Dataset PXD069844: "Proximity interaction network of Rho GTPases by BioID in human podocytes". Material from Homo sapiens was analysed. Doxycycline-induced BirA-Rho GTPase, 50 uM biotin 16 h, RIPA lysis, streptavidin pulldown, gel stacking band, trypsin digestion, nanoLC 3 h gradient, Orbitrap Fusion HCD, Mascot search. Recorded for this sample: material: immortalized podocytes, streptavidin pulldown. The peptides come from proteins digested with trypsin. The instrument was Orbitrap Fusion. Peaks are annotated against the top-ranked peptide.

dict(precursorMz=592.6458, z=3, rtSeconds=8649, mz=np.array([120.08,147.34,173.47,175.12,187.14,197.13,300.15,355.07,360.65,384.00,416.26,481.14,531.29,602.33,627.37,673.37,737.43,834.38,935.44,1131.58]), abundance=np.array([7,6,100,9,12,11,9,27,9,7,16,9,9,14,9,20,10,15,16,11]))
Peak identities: y1 = 175.12, y3 = 416.26, y4 = 531.29, y5 = 602.33, y6 = 673.37, y7 = 834.38, y8 = 935.44, b6 = 627.37, b2-H2O = 197.13, a2 = 187.14, int AID = 300.15
Best hit: LTAIDILTTC[Carboxymethyl]AADIQR - secure
Formula: C75H130N20O27S
Precursor mass error: +1.2 ppm
Share of listed intensity explained: 43%
Backbone bonds with an ion: 8 of 15
Taxon: Homo sapiens
Order not fixed by the main ion series: L1-I6, L7-T8, I14-Q15